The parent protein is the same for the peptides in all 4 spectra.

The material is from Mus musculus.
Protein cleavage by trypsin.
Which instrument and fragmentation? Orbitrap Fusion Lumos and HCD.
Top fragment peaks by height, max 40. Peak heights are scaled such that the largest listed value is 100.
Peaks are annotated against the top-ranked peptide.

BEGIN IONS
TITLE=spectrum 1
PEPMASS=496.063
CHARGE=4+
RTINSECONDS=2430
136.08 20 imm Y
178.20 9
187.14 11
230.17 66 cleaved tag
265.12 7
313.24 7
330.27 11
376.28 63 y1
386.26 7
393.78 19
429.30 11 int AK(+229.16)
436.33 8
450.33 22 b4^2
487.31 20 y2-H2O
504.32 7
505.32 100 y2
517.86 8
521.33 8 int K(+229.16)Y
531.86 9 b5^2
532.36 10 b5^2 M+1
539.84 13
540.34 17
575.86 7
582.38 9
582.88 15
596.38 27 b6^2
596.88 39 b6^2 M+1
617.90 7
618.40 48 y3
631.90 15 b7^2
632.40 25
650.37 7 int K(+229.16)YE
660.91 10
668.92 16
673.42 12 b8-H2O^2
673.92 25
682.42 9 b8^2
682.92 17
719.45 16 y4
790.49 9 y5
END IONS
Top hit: LAK(+229.16)K(+229.16)YEATLEK(+229.16) (very strong)

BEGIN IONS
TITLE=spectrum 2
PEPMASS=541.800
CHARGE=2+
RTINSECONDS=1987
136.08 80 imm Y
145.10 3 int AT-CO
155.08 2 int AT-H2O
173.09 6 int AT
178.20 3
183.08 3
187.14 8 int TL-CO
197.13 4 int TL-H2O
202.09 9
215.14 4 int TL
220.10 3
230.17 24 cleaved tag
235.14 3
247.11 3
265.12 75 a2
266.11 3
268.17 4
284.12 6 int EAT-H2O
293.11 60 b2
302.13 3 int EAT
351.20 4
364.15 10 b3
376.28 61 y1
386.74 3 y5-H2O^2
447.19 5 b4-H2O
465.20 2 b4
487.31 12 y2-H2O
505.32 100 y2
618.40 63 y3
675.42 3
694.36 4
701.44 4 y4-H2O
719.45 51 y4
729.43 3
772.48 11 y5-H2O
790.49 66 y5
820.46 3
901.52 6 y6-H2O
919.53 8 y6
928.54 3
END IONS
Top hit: YEATLEK(+229.16) (very strong)

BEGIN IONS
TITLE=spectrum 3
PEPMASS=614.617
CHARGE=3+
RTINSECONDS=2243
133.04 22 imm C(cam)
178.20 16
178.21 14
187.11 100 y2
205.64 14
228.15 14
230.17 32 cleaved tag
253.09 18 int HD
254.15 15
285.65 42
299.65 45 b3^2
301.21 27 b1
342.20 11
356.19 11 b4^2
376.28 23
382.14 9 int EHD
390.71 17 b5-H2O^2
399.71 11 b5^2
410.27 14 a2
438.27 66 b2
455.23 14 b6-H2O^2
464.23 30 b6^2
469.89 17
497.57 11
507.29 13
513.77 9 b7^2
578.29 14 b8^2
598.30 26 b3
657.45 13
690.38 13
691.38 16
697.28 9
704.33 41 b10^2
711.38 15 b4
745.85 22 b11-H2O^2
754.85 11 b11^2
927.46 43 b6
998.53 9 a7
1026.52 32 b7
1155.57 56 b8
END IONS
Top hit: (+229.16)-AHC(+57.02)LSEVEHDTM(+15.99)PA (very strong)

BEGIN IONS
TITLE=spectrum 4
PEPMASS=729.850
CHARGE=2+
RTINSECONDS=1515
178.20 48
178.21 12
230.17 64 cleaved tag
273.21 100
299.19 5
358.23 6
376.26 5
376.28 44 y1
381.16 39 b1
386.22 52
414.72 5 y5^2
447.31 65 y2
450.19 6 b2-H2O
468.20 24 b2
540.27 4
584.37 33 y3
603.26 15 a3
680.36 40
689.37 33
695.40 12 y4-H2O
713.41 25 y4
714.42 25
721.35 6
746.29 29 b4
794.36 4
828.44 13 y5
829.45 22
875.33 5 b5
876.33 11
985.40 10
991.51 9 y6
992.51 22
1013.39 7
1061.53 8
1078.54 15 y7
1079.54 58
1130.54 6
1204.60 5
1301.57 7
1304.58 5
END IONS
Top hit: (+229.16)-C(+47.98)SYDEHAK(+229.16) (strong)

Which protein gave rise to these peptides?
Albumin (Alb, P07724).

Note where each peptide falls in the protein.
CSYDEHAK (58-65), AHCLSEVEHDTMPA (311-324), LAKKYEATLEK (373-383), YEATLEK (377-383).

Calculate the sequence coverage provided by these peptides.
33/608 residues (5%).